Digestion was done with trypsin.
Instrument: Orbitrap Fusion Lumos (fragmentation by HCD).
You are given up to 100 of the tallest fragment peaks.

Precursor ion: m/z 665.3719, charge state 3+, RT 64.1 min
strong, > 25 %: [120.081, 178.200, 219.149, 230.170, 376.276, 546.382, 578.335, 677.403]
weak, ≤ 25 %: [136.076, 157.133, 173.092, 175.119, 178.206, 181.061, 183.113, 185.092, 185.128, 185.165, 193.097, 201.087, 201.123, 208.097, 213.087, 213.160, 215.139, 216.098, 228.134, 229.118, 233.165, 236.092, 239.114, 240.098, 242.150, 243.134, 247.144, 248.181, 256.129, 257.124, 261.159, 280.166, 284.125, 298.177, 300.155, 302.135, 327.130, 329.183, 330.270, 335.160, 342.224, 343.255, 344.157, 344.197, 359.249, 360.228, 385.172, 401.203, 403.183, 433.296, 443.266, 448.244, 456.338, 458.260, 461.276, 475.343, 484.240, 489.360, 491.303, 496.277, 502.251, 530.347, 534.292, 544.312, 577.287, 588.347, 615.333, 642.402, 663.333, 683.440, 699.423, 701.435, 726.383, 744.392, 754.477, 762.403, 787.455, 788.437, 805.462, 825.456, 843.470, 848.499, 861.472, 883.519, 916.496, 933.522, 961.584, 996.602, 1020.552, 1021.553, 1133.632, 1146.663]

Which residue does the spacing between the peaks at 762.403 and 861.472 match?
The separation is 99.069, consistent with valine (V) at residue mass 99.068.

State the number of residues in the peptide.
The peptide has 16 residues.

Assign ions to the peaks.
376.28 (y1) | 491.30 (y2) | 578.34 (y3) | 677.40 (y4) | 805.46 (y5) | 933.52 (y6) | 1020.55 (y7) | 1133.63 (y8) | 247.14 (b2) | 360.23 (b3) | 461.28 (b4) | 762.40 (b7) | 861.47 (b8) | 359.25 (y1-NH3) | 787.46 (y5-H2O) | 788.44 (y5-NH3) | 916.50 (y6-NH3) | 458.26 (y6-H2O(2+)) | 443.27 (b4-H2O) | 544.31 (b5-H2O) | 744.39 (b7-H2O) | 219.15 (a2) | 173.09 (internal TA) | 183.11 (internal IS-H2O) | 185.17 (internal VI-CO) | 201.09 (internal AE) | 201.12 (internal IS) | 213.16 (internal VI) | 215.14 (internal LT) | 216.10 (internal SQ) | 228.13 (internal QV) | 229.12 (internal EV) | 233.17 (internal FL-CO) | 257.12 (internal QQ) | 261.16 (internal FL) | 284.13 (internal TAE-H2O) | 300.16 (internal AEV) | 302.14 (internal TAE) | 329.18 (internal ISQ) | 344.16 (internal SQQ) | 401.20 (internal TAEV) | 403.18 (internal TTAE) | 120.08 (imm F) | 230.17 (intact tag) | 1021.55 (y7+i)

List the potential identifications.
  VFLTTAEVISQQVSDK[TMT6plex]: 99%

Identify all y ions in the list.
y1, y2, y3, y4, y5, y6, y7 and y8.

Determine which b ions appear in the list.
b2, b3, b4, b7 and b8.